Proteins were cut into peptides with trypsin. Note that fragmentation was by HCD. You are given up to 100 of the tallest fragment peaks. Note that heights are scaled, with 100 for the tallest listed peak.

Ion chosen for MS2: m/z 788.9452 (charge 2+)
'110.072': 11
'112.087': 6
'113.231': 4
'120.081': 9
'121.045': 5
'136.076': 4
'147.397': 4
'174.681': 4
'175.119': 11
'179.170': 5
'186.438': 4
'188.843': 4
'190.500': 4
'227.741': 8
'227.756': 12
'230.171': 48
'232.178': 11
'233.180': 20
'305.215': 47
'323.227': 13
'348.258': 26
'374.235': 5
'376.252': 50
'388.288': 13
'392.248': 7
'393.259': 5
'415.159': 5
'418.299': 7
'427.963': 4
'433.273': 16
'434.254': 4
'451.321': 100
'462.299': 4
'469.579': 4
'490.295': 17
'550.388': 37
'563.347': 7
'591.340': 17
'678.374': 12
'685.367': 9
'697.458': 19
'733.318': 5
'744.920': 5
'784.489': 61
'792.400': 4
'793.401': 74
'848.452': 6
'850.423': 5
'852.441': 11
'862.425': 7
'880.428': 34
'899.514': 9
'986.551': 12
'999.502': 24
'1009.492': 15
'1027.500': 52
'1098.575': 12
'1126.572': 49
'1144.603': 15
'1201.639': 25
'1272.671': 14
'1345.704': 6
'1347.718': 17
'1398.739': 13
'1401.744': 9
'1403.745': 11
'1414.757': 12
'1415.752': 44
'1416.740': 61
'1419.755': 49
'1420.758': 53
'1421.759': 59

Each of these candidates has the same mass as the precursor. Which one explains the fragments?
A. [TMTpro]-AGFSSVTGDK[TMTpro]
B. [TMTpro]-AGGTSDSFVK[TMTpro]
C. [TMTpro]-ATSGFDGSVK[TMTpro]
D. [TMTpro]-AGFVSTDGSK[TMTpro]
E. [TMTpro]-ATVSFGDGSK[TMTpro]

Option: B; peptide: [TMTpro]-AGGTSDSFVK[TMTpro]. Per candidate, the matched b and y ions number 6 for A, 16 for B, 6 for C, 6 for D and 4 for E.

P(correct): 0.99
Marked peaks:
- imm(F), 120.081
- cleaved tag, 305.215
- a1+, 348.258
- b1+, 376.252
- b2+, 433.273
- y1+, 451.321
- a3+, 462.299
- b3+, 490.295
- y2+, 550.388
- a4+, 563.347
- b4+, 591.340
- b5+, 678.374
- y3+, 697.458
- y4+, 784.489
- b6+, 793.401
- a7+, 852.441
- b7-H2O+, 862.425
- b7+, 880.428
- y5+, 899.514
- y6+, 986.551
- a8+, 999.502
- b8-H2O+, 1009.492
- b8+, 1027.500
- a9+, 1098.575
- b9+, 1126.572
- y9+, 1201.639